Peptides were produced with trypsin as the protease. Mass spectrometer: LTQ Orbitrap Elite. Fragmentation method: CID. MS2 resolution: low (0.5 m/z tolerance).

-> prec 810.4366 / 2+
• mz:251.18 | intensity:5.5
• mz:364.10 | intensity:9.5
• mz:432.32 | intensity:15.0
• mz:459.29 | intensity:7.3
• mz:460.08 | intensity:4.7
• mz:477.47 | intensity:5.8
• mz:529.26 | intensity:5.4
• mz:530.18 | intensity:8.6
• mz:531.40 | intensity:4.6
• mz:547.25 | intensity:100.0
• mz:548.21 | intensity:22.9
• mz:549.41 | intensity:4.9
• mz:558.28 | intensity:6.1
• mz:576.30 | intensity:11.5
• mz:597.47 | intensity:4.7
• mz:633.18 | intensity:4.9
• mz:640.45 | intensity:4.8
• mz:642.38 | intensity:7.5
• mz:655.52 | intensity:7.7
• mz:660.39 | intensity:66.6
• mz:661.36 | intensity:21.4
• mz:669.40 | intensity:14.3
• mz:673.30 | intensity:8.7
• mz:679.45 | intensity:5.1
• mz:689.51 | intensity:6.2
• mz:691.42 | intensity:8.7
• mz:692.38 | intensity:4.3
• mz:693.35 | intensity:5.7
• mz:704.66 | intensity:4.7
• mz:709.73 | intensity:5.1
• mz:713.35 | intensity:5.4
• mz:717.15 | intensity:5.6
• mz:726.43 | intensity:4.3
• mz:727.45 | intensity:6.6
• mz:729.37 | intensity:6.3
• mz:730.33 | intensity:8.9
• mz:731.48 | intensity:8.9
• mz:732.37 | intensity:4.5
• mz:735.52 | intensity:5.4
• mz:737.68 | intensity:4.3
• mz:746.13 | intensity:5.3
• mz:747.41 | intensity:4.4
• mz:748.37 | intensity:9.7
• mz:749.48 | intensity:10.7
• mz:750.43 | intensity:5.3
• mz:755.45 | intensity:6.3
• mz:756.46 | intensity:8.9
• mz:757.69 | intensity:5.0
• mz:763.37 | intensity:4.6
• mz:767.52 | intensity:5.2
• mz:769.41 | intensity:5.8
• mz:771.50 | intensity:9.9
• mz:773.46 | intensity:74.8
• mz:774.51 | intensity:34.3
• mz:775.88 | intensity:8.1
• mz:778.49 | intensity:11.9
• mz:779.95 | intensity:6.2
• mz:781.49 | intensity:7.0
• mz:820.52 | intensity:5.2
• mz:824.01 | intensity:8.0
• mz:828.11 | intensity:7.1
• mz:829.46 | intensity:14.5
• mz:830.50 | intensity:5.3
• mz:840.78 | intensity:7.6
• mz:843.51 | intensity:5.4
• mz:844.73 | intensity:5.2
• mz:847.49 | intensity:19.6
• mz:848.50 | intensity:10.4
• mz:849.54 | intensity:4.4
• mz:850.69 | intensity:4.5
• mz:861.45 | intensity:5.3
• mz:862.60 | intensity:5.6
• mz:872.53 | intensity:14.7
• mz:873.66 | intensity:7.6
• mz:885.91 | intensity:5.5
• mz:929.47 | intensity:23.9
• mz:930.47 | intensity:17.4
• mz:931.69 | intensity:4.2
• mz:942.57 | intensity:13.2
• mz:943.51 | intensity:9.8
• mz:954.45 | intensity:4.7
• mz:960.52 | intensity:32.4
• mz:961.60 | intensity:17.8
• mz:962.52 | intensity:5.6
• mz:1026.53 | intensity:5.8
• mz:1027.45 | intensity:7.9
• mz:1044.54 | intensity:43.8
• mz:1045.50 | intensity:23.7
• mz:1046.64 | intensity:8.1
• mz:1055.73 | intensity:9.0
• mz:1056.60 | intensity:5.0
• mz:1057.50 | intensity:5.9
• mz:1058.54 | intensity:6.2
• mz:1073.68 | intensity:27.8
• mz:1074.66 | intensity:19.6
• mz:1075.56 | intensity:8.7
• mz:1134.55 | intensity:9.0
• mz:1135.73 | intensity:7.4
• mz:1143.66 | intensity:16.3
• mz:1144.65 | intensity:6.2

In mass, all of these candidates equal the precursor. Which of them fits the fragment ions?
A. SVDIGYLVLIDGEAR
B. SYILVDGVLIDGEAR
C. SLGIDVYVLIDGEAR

Candidate B, SYILVDGVLIDGEAR. Per candidate, the matched b and y ions number 10 for A, 17 for B and 10 for C.

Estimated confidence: 0.99
Ions assigned:
251.18  b2
364.10  b3
432.32  y4
459.29  b4-H2O
529.26  y5-H2O
530.18  y5-NH3
547.25  y5
548.21  y5 M+1
558.28  b5-H2O
576.30  b5
642.38  y6-H2O
660.39  y6
661.36  y6 M+1
673.30  b6-H2O
691.42  b6
692.38  b6 M+1
730.33  b7-H2O
748.37  b7
755.45  y7-H2O
756.46  y7-NH3
773.46  y7
774.51  y7 M+1
829.46  b8-H2O
830.50  b8-H2O M+1
847.49  b8
848.50  b8 M+1
872.53  y8
873.66  y8 M+1
929.47  y9
930.47  y9 M+1
942.57  b9-H2O
943.51  b9-H2O M+1
960.52  b9
961.60  b9 M+1
1026.53  y10-H2O
1044.54  y10
1045.50  y10 M+1
1055.73  b10-H2O
1056.60  b10-H2O M+1
1073.68  b10
1074.66  b10 M+1
1143.66  y11
1144.65  y11 M+1